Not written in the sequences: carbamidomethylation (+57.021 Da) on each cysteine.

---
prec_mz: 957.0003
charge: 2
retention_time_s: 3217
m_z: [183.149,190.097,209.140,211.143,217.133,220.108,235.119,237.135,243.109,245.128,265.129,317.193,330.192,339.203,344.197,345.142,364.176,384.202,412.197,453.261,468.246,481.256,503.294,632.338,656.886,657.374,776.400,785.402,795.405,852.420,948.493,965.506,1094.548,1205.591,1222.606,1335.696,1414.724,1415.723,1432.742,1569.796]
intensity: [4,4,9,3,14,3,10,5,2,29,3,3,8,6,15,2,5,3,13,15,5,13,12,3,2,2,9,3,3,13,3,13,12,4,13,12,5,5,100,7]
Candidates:
  PFVHPLQELGYESVAAR: 99%
Mods: none | Explained intensity: 88% | Bond coverage: 12 of 16 | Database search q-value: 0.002 | Order not fixed by the main ion series: P1-F2, S13-V14, A15-R17
Fragment annotation: {"y3": 317.193, "y5": 503.294, "y6": 632.338, "y7": 795.405, "y8": 852.420, "y9": 965.506, "y10": 1094.548, "y11": 1222.606, "y12": 1335.696, "y13": 1432.742, "y14": 1569.796, "y14++": 785.402, "b2": 245.128, "b3": 344.197, "b4": 481.256, "b8": 948.493, "y13-H2O": 1414.724, "y13-NH3": 1415.723, "y14-H2O++": 776.400, "a2": 217.133, "a4": 453.261, "int PL-CO": 183.149, "int VH-CO": 209.140, "int PL": 211.143, "int HP": 235.119, "int VH": 237.135, "int PLQ": 339.203, "int FVH": 384.202, "int PLQE": 468.246}

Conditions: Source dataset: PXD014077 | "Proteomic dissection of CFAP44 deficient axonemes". The sample derives from Leishmania mexicana MHOM/GT/2001/U1103. Experimental condition: strain: MHOM/GT/2001/U1103 Cas9 T7; material: flagellar skeletons (axonemes) of promastigotes; genotype: parental (Cas9 T7); extract: detergent- and salt-insoluble flagellar skeleton fraction. Cleaved with trypsin. Peptides were fragmented with HCD and the spectra were recorded on Q Exactive.